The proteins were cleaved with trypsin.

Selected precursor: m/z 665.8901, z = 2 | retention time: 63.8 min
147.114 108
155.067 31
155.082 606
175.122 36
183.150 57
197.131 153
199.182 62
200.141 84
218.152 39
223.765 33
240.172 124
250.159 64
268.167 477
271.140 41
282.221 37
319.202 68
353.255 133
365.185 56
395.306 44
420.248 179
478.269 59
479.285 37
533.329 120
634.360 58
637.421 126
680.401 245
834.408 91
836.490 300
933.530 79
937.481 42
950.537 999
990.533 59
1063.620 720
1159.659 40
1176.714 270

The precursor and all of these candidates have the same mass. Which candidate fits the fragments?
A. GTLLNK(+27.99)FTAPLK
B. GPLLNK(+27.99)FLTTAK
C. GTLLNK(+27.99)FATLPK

Final answer: B, GPLLNK(+27.99)FLTTAK. Tally of matched b and y ions: 1 for A, 12 for B and 1 for C.

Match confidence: 90%
Peaks accounted for: y8 at 950.537 | y9 at 1063.620 | b2 at 155.082 | b3 at 268.167 | y7 at 836.490 | y10 at 1176.714 | y6 at 680.401 | y4 at 420.248 | a3 at 240.172 | y5 at 533.329 | y1 at 147.114 | y2-H2O at 200.141 | y3 at 319.202 | b3-H2O at 250.159 | b5-NH3 at 478.269 | b6-NH3 at 634.360 | internal NK(+27.99) at 271.140 | y2 at 218.152